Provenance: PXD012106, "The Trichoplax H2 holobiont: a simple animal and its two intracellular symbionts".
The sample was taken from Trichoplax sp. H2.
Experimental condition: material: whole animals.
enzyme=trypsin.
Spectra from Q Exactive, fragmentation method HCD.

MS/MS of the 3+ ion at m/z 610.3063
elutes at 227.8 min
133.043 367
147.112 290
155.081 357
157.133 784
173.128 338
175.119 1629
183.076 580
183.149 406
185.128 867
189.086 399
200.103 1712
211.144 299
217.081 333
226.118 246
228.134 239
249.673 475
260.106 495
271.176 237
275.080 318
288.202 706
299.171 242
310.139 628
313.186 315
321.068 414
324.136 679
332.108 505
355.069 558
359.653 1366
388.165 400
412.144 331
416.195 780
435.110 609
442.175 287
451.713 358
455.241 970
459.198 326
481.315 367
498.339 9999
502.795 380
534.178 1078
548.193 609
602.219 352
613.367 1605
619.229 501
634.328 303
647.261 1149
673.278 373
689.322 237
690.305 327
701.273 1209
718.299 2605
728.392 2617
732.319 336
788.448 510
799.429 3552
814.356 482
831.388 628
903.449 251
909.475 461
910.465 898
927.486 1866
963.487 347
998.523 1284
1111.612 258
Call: VC(cam)C(cam)NLALAQADDPILR (0.99)
Modified residues: carbamidomethylation on C2 and carbamidomethylation on C3
Formula: C76H129N23O25S2
Theoretical neutral mass: 1827.8971 Da
Precursor mass error: -0.0 ppm
Cleavages seen: 12 of 15
Protein: glutamate carboxypeptidase II (TRIADDRAFT_64334, B3SAI0)
Position in protein: 506-521
Measured neutral mass: 1827.897 Da
Labelled peaks:
  498.339 y4+
  799.429 y7+
  728.392 y6+
  718.299 b6+
  927.486 y8+
  200.103 internal AQ
  175.119 y1+
  613.367 y5+
  998.523 y9+
  701.273 b6-NH3+
  647.261 b5+
  534.178 b4+
  455.241 y8-H2O++
  910.465 y8-NH3+
  185.128 internal LA
  157.133 internal LA-CO
  288.202 y2+
  831.388 b7+
  435.110 internal C(cam)C(cam)N
  548.193 internal C(cam)C(cam)NL
  260.106 b2+
  814.356 b7-NH3+
  249.673 y4++
  909.475 y8-H2O+
  321.068 internal C(cam)C(cam)
  183.149 internal PI-CO
  388.165 internal C(cam)NL
  481.315 y4-NH3+
  133.043 C(cam) immonium
  690.305 a6+
  459.198 internal C(cam)NLA
  275.080 internal C(cam)N
  313.186 internal LAQ
  211.144 internal PI
  1111.612 y10+
  299.171 internal NLA
  228.134 internal NL
  271.176 y2-NH3+